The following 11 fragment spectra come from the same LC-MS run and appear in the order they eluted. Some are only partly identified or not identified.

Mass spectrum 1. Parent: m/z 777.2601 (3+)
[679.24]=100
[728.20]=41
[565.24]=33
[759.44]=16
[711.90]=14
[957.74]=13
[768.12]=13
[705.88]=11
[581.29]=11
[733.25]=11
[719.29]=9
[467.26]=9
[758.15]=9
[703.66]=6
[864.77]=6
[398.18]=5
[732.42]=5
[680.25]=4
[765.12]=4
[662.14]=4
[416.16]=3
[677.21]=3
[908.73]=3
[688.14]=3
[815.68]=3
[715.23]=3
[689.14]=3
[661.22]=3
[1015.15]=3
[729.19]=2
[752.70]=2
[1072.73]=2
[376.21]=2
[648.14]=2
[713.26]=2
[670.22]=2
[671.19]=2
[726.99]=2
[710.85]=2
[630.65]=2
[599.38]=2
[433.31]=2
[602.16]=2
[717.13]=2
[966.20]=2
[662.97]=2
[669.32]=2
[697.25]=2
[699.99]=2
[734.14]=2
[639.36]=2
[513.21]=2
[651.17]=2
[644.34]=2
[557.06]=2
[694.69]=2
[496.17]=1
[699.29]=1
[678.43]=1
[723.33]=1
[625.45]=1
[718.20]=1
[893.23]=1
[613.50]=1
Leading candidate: (tmt)-EAEEGEDDRDS(ph)AN(deam)GEDDS(ph)
Chance of being right: 0.90
Modified residues: a TMT 6/10/11-plex tag on the N-terminus, phosphorylation on S11, deamidation on N13 and phosphorylation on S18 | Backbone bonds with an ion: 2 of 17 | Organism: Homo sapiens | Observed mass: 2328.758 Da
Marked peaks: y3+ = 416.16 | b13++ = 864.77 | b15++ = 957.74 | b10-H2O++ = 679.24 | b12-H3PO4++ = 758.15 | b15-H3PO4++ = 908.73

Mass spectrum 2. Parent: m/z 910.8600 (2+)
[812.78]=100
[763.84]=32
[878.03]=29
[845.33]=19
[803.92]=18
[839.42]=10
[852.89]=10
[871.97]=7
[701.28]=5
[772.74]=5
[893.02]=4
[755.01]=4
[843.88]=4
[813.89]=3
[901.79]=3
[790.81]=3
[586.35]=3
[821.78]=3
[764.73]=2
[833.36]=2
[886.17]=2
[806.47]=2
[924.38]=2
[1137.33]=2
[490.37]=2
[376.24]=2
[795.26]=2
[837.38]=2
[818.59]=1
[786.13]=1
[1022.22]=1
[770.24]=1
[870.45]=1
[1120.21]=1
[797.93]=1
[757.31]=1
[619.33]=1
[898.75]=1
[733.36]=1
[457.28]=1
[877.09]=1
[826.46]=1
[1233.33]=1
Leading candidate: (tmt)-VQEDS(ph)S(ph)S(ph)ENK(tmt)
Chance of being right: 0.90
Modified residues: a TMT 6/10/11-plex tag on the N-terminus, phosphorylation on S5, phosphorylation on S6, phosphorylation on S7 and a TMT 6/10/11-plex tag on K10 | Backbone bonds with an ion: 2 of 9 | Organism: Homo sapiens | Observed mass: 1819.705 Da
Marked peaks: b3+ = 586.35 | b4+ = 701.28 | y7-H3PO4+ = 1137.33 | precursor-H2O++ = 901.79

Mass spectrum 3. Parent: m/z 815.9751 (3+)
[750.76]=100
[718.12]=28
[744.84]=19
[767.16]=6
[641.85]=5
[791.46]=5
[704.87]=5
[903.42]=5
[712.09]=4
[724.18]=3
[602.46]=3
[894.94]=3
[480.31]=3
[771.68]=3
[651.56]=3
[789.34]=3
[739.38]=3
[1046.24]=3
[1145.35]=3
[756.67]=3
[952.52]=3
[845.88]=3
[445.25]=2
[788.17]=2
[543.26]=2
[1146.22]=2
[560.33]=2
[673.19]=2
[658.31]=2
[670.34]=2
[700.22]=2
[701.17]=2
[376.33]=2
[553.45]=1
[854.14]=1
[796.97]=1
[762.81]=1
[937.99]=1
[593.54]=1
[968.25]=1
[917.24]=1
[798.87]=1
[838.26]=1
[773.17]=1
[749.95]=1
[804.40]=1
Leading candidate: (tmt)-NDVDDEEVHGS(ph)S(ph)DDS(ph)K(tmt)
Chance of being right: 0.98
Modified residues: a TMT 6/10/11-plex tag on the N-terminus, phosphorylation on S11, phosphorylation on S12, phosphorylation on S15 and a TMT 6/10/11-plex tag on K16 | Backbone bonds with an ion: 5 of 15 | Organism: Homo sapiens | Observed mass: 2444.903 Da
Marked peaks: b7+ = 1046.24 | b8+ = 1145.35 | b9++ = 641.85 | b13++ = 894.94 | b14++ = 952.52 | y2-H3PO4+ = 445.25 | b11-H3PO4++ = 704.87 | b11-H2O++ = 744.84 | b13-H3PO4++ = 845.88 | b14-H3PO4++ = 903.42 | b8+ isotope = 1146.22

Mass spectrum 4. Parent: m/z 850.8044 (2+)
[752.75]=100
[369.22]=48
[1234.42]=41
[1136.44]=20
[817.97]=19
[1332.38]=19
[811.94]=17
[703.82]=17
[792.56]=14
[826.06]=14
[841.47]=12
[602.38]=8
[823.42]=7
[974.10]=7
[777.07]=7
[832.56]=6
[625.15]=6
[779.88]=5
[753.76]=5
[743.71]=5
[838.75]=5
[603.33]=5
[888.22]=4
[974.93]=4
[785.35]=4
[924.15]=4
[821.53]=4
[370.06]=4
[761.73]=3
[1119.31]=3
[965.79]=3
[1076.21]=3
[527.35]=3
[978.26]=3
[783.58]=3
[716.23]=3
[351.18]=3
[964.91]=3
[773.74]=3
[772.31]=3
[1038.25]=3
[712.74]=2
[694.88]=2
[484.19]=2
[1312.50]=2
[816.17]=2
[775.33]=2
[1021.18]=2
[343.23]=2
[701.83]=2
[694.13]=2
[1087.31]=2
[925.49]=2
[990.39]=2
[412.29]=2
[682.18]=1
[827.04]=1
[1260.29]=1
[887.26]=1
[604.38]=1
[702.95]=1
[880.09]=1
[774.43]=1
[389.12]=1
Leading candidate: (tmt)-IS(ph)DS(ph)ES(ph)EDPPR
Chance of being right: 0.99
Modified residues: a TMT 6/10/11-plex tag on the N-terminus, phosphorylation on S2, phosphorylation on S4 and phosphorylation on S6 | Backbone bonds with an ion: 4 of 10 | Organism: Homo sapiens | Observed mass: 1699.594 Da
Marked peaks: y3+ = 369.22 | y4+ = 484.19 | y8+ = 1076.21 | b3+ = 625.15 | b4+ = 792.56 | b8+ = 1332.38 | y3-H2O+ = 351.18 | y8-H3PO4+ = 978.26 | y10-H3PO4+ = 1260.29 | b2-H3PO4+ = 412.29 | b3-H3PO4+ = 527.35 | b5-H3PO4+ = 823.42 | b6-H3PO4+ = 990.39 | b7-H3PO4+ = 1119.31 | b8-H3PO4+ = 1234.42 | precursor-H2O++ = 841.47 | y3+ isotope = 370.06

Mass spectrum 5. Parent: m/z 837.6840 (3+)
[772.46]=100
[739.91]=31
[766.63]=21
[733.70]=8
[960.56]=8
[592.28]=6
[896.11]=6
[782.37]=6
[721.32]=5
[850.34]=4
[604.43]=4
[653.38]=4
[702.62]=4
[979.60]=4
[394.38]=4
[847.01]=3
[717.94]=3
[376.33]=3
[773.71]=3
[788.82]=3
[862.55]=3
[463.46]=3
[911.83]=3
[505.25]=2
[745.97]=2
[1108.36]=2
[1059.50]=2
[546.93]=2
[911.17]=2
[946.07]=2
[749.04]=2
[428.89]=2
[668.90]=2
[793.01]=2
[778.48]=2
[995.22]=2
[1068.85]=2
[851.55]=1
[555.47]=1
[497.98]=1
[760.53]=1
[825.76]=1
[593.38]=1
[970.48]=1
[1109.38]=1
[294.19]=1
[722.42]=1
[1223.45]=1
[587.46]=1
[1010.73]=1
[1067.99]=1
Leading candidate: (tmt)-K(tmt)AES(ph)S(ph)S(ph)DEEEESEK(tmt)
Chance of being right: 0.95
Modified residues: a TMT 6/10/11-plex tag on the N-terminus, a TMT 6/10/11-plex tag on K1, phosphorylation on S4, phosphorylation on S5, phosphorylation on S6 and a TMT 6/10/11-plex tag on K14 | Backbone bonds with an ion: 9 of 13 | Organism: Homo sapiens | Observed mass: 2510.030 Da
Marked peaks: y1+ = 376.33 | y2+ = 505.25 | y3+ = 592.28 | y4+ = 721.32 | y5+ = 850.34 | y7+ = 1108.36 | y8+ = 1223.45 | b3++ = 394.38 | b8++ = 766.63 | b11++ = 960.56 | b7-H3PO4++ = 653.38 | b8-H3PO4++ = 717.94 | b9-H3PO4++ = 782.37 | b10-H3PO4++ = 847.01 | b11-H3PO4++ = 911.83 | b13-H2O++ = 1059.50 | y3+ isotope = 593.38 | y4+ isotope = 722.42 | y7+ isotope = 1109.38

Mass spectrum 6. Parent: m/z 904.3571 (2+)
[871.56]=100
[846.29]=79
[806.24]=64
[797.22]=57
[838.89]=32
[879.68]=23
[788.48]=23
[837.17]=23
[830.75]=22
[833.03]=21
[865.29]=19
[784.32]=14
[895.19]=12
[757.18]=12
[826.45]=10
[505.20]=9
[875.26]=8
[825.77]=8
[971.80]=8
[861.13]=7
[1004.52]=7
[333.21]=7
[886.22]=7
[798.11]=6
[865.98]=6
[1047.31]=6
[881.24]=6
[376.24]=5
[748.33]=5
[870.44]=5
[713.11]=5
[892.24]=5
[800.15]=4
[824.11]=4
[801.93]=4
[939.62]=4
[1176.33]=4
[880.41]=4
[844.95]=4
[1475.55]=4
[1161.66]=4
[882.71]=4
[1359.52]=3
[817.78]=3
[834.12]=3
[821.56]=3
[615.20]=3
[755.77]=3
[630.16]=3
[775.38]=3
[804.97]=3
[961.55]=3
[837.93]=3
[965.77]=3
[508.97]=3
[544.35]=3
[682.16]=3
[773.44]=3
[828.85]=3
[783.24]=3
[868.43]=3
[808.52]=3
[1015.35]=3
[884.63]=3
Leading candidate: (tmt)-T(ph)AS(ph)GSSVTS(ph)LDGTR
Chance of being right: 0.15
Other contenders: (tmt)-TAS(ph)GSS(ph)VTS(ph)LDGTR (prob. 0.10); (tmt)-TASGS(ph)S(ph)VTS(ph)LDGTR (prob. 0.10)
Too few site-determining ions to place the modification firmly.
Observed mass: 1806.700 Da
Marked peaks (first sequence): y3+ = 333.21 | y9+ = 1015.35 | b6+ = 880.41 | b11+ = 1475.55 | y5-NH3+ = 544.35 | y6-H3PO4+ = 630.16 | y10-H3PO4+ = 1004.52 | b5-H2O+ = 775.38 | b7-H3PO4+ = 881.24 | precursor-H2O++ = 895.19

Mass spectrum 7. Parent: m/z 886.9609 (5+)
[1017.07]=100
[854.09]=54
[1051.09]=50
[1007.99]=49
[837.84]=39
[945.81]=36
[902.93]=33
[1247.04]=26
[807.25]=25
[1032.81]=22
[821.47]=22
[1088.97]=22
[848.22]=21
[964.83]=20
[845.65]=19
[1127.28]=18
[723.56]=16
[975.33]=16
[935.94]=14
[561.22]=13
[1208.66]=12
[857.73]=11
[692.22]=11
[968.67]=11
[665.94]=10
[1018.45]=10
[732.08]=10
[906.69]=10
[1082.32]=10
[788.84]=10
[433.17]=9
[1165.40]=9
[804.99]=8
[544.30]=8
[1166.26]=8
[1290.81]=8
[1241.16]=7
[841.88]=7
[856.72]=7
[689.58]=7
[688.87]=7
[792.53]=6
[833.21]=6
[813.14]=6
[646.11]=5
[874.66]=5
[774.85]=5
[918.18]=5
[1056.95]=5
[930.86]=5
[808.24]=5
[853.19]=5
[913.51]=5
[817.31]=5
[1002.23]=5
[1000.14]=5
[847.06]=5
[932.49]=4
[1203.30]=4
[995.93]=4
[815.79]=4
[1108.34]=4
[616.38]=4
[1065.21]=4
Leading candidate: (tmt)-EK(tmt)QEEEVDYES(ph)EEEEEREGEENDDEDMQEER as its M+1 isotope
Chance of being right: 0.90
Modified residues: a TMT 6/10/11-plex tag on the N-terminus, a TMT 6/10/11-plex tag on K2 and phosphorylation on S11 | Backbone bonds with an ion: 15 of 30 | Organism: Homo sapiens | Observed mass: 4429.768 Da (M+1 peak)
Marked peaks: y3+ = 433.17 | y4+ = 561.22 | y5+ = 692.22 | y6+ = 807.25 | b6++ = 616.38 | b7++ = 665.94 | b8++ = 723.56 | b9++ = 804.99 | b17+++ = 902.93 | b18+++ = 945.81 | b19+++ = 964.83 | b20+++ = 1007.99 | b21+++ = 1051.09 | b22+++ = 1088.97 | b23+++ = 1127.28 | b25+++ = 1208.66 | b26+++ = 1247.04 | b12-H3PO4++ = 968.67 | y6+ isotope = 808.24

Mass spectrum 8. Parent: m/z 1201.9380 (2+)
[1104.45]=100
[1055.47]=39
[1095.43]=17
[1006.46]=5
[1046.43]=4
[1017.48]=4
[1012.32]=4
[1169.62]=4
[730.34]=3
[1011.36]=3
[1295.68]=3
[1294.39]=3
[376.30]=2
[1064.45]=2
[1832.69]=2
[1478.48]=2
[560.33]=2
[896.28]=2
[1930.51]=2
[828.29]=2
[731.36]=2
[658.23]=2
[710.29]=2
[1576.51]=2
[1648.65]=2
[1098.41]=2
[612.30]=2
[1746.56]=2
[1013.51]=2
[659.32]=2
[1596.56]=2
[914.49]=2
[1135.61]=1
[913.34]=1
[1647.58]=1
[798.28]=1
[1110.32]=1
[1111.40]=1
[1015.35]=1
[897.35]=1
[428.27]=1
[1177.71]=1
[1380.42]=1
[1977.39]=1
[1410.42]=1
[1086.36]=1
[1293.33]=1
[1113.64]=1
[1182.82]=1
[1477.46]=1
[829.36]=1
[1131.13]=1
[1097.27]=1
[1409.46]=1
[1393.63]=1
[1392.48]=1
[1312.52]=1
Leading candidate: (tmt)-VVS(ph)DADDS(ph)DS(ph)DAVS(ph)DK(tmt)
Chance of being right: 0.85
Modified residues: a TMT 6/10/11-plex tag on the N-terminus, phosphorylation on S3, phosphorylation on S8, phosphorylation on S10, phosphorylation on S14 and a TMT 6/10/11-plex tag on K16 | Backbone bonds with an ion: 4 of 15 | Organism: Homo sapiens | Observed mass: 2401.861 Da
Marked peaks: y1+ = 376.30 | y3+ = 658.23 | b6+ = 896.28 | b7+ = 1011.36 | y3-H3PO4+ = 560.33 | y4-H3PO4+ = 659.32 | y5-H3PO4+ = 730.34 | y7-H3PO4+ = 1012.32 | y9-H3PO4+ = 1294.39 | y10-H3PO4+ = 1409.46 | b4-H3PO4+ = 612.30 | b6-H3PO4+ = 798.28 | b7-H3PO4+ = 913.34 | b11-H3PO4+ = 1477.46 | b13-H3PO4+ = 1647.58 | y5-H3PO4+ isotope = 731.36 | b6+ isotope = 897.35 | y7-H3PO4+ isotope = 1013.51

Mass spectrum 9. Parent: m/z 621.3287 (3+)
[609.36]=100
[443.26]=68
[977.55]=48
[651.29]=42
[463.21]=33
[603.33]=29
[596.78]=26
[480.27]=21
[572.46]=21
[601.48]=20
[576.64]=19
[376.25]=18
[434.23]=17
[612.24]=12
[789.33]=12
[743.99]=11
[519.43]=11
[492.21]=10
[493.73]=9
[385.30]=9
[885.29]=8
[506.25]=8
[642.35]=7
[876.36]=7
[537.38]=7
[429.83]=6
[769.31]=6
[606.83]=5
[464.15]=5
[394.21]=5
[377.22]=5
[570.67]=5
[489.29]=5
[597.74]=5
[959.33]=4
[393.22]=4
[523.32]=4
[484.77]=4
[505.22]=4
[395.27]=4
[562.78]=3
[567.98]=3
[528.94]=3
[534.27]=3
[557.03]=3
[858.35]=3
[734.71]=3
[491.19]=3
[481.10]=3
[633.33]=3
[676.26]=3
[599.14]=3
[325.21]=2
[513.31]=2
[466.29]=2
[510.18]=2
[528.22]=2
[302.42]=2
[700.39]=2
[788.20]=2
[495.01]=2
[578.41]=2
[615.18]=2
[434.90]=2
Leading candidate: (tmt)-PSVYLSTPSS(ph)ASK(tmt)
Chance of being right: 0.65
Other contenders: (tmt)-PSVYLSTPS(ph)SASK(tmt) (prob. 0.30)
Too few site-determining ions to place the modification firmly.
Organism: Homo sapiens | Observed mass: 1860.964 Da
Marked peaks (first sequence): y1+ = 376.25 | y2+ = 463.21 | y3+ = 534.27 | y5+ = 788.20 | y6+ = 885.29 | y6++ = 443.26 | y7++ = 493.73 | b3+ = 513.31 | b4+ = 676.26 | b5+ = 789.33 | b6+ = 876.36 | b7+ = 977.55 | b12++ = 743.99 | y4-H3PO4+ = 603.33 | y6-H3PO4++ = 394.21 | y6-H2O++ = 434.23 | b6-H2O+ = 858.35 | b7-H2O++ = 480.27 | b9-H2O++ = 572.46 | b11-H3PO4++ = 651.29 | y1+ isotope = 377.22 | y2+ isotope = 464.15

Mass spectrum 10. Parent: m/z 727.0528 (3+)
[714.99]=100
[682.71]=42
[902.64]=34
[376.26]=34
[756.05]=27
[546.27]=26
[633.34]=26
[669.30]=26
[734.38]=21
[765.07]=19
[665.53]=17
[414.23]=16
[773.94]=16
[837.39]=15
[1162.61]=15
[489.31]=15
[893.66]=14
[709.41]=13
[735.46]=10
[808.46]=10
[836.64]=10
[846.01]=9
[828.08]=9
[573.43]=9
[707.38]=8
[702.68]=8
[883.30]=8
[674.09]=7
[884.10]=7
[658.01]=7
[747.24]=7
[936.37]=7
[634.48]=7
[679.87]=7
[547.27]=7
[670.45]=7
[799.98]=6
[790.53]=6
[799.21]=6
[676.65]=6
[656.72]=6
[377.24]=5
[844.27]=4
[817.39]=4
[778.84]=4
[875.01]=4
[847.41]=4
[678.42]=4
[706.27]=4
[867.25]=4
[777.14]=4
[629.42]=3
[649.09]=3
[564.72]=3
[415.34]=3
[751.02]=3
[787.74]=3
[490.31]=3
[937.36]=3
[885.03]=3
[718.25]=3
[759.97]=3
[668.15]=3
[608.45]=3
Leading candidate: (tmt)-PSPGTPTS(ph)PSNLTSGLK(tmt)
Chance of being right: 0.90
Other contenders: (tmt)-PSPGTPTSPS(ph)NLTSGLK(tmt) (prob. 0.05)
Too few site-determining ions to place the modification firmly.
Modified residues: a TMT 6/10/11-plex tag on the N-terminus, phosphorylation on S8 and a TMT 6/10/11-plex tag on K17 | Backbone bonds with an ion: 10 of 16 | Organism: Homo sapiens | Observed mass: 2178.137 Da
Marked peaks (first sequence): y1+ = 376.26 | y2+ = 489.31 | y3+ = 546.27 | y4+ = 633.34 | y5+ = 734.38 | y6+ = 847.41 | y9++ = 573.43 | y10++ = 656.72 | y12++ = 756.05 | y15++ = 883.30 | b2+ = 414.23 | b5+ = 669.30 | b13++ = 773.94 | b14++ = 817.39 | b15++ = 846.01 | b16++ = 902.64 | b8-H3PO4+ = 936.37 | b13-H2O++ = 765.07 | b14-H2O++ = 808.46 | b16-H2O++ = 893.66 | y1+ isotope = 377.24 | b2+ isotope = 415.34 | y2+ isotope = 490.31 | y3+ isotope = 547.27 | y4+ isotope = 634.48 | b5+ isotope = 670.45 | y5+ isotope = 735.46 | b8-H3PO4+ isotope = 937.36

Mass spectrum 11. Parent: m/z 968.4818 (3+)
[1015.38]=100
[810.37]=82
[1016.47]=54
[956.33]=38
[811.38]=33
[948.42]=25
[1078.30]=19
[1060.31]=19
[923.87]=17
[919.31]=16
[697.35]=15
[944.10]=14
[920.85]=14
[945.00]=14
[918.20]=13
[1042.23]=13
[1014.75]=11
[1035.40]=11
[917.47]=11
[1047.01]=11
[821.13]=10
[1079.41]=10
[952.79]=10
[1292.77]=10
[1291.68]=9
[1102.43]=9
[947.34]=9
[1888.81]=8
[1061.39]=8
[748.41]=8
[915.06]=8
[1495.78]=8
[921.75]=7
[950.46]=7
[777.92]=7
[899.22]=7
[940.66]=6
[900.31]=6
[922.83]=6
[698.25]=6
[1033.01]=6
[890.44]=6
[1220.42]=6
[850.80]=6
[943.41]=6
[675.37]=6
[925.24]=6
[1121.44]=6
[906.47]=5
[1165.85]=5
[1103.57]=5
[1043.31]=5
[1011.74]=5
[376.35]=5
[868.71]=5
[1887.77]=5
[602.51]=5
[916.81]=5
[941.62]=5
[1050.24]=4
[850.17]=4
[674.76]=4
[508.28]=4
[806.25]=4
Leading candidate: (tmt)-TPGVLLPGAGGAAGFGM(ox)TSPPPPTS(ph)PSR as its M+1 isotope
Chance of being right: 0.70
Other contenders: (tmt)-TPGVLLPGAGGAAGFGM(ox)TSPPPPTSPS(ph)R as its M+1 isotope (prob. 0.20); (tmt)-TPGVLLPGAGGAAGFGM(ox)TSPPPPT(ph)SPSR as its M+1 isotope (prob. 0.05)
Too few site-determining ions to place the modification firmly.
Observed mass: 2902.424 Da (M+1 peak)
Marked peaks (first sequence): y7+ = 821.13 | y8+ = 918.20 | y9+ = 1015.38 | y10+ = 1102.43 | y14++ = 777.92 | y15++ = 806.25 | y22++ = 1047.01 | b5+ = 697.35 | b6+ = 810.37 | b9+ = 1035.40 | b12+ = 1220.42 | b13+ = 1291.68 | b14++ = 674.76 | b15+ = 1495.78 | b15++ = 748.41 | b17++ = 850.17 | b19+ = 1887.77 | y9-H3PO4+ = 917.47 | y19-H2O++ = 925.24 | y20-H3PO4++ = 920.85 | b5+ isotope = 698.25 | b6+ isotope = 811.38 | y9+ isotope = 1016.47 | b13+ isotope = 1292.77

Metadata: Source organism: Homo sapiens. The sample: strain: HEK293T; material: cells; extract: phosphopeptide enrichment (Fe-NTA); fraction: 1. Peptides were generated by digestion with trypsin. Setup: Orbitrap Fusion Lumos, CID. Fragment m/z values are accurate only to about 0.5.